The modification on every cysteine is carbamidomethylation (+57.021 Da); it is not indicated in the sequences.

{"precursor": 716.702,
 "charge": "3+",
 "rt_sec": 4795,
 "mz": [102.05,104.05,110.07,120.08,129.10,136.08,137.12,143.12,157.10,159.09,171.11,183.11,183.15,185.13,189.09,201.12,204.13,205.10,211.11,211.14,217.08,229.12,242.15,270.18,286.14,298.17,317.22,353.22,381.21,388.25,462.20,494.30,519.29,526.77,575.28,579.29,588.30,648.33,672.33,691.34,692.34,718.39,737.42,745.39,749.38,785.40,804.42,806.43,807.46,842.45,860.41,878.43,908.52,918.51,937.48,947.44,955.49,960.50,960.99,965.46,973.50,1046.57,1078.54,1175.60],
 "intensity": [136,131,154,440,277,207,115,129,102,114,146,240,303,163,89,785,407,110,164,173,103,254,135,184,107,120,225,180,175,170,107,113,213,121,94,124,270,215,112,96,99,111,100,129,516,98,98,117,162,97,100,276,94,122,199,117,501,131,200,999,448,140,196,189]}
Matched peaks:
- a1, 102.05
- immonium M, 104.05
- y1-H2O, 129.10
- internal GL-CO, 143.12
- internal VG, 157.10
- internal GL, 171.11
- internal PL-CO, 183.15
- internal AL, 185.13
- internal SE-CO, 189.09
- a2, 201.12
- y2, 204.13
- b2-H2O, 211.11
- internal PL, 211.14
- internal SE, 217.08
- b2, 229.12
- internal ALG, 242.15
- internal VGL, 270.18
- b3, 286.14
- internal SPL, 298.17
- y3, 317.22
- b4-H2O, 381.21
- y4, 388.25
- internal KDMS, 462.20
- b5-H2O, 494.30
- y5, 519.29
- b10-H2O²⁺, 526.77
- y11-H2O²⁺, 579.29
- y11²⁺, 588.30
- y6, 648.33
- b7-H2O, 737.42
- y7, 749.38
- y8-H2O, 860.41
- y8, 878.43
- b9-H2O, 955.49
- y18²⁺, 960.50
- y9, 965.46
- b9, 973.50
- y10, 1078.54
- y11, 1175.60
Possible sequences:
* EVGLLKDMSPLSETEMALGK, probability 99%
Cleavages seen: 12 of 19 | From protein: Microtubule-associated protein 4 (MAP4, P27816) | Position in protein: 499-518 | Organism: Homo sapiens | Measured neutral mass: 2147.084 Da | Residues the ladder does not order: E1-V2, L4-S9, G19-K20

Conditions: Source organism: Homo sapiens. Sample details: extract: whole proteome; method: triplex SILAC (light/medium/heavy), basic reversed-phase fractionation, Q Exactive; silac mix: light lenalidomide 1 uM, medium lenalidomide 10 uM, heavy DMSO; fraction: 10. The proteins underwent trypsin digestion. Spectra were acquired by HCD fragmentation.